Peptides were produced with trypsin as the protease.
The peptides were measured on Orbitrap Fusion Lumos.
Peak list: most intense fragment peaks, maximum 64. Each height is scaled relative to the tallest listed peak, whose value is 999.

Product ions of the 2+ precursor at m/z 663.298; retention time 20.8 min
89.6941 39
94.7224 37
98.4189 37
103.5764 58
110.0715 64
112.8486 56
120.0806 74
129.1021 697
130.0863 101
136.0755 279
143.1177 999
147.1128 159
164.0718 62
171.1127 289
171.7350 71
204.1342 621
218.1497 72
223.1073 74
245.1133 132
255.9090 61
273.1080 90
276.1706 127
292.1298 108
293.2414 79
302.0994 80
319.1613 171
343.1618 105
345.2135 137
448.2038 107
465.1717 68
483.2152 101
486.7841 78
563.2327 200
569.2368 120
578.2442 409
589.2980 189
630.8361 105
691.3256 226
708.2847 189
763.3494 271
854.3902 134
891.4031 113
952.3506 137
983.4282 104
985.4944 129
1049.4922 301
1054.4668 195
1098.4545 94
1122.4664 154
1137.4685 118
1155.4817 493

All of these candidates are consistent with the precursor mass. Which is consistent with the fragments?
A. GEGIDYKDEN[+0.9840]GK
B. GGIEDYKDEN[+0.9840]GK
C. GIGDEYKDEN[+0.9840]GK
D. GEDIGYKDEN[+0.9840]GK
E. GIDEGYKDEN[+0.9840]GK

C, which is GIGDEYKDEN[+0.9840]GK. b and y ions that find a matching peak: 9 for A, 10 for B, 14 for C, 10 for D and 12 for E.

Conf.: confident, 99%
Ions assigned:
- y1-H2O, 129.1021
- y1-NH3, 130.0863
- Imm-Y, 136.0755
- a2, 143.1177
- y1, 147.1128
- b2, 171.1127
- y2, 204.1342
- internal GDE, 302.0994
- y3, 319.1613
- b4, 343.1618
- y4, 448.2038
- y8-H2O++, 483.2152
- y5, 563.2327
- y10-H2O++, 569.2368
- y10++, 578.2442
- y6, 691.3256
- y7, 854.3902
- y8, 983.4282
- y9, 1098.4545
- b10, 1122.4664
- y10-H2O, 1137.4685
- y10, 1155.4817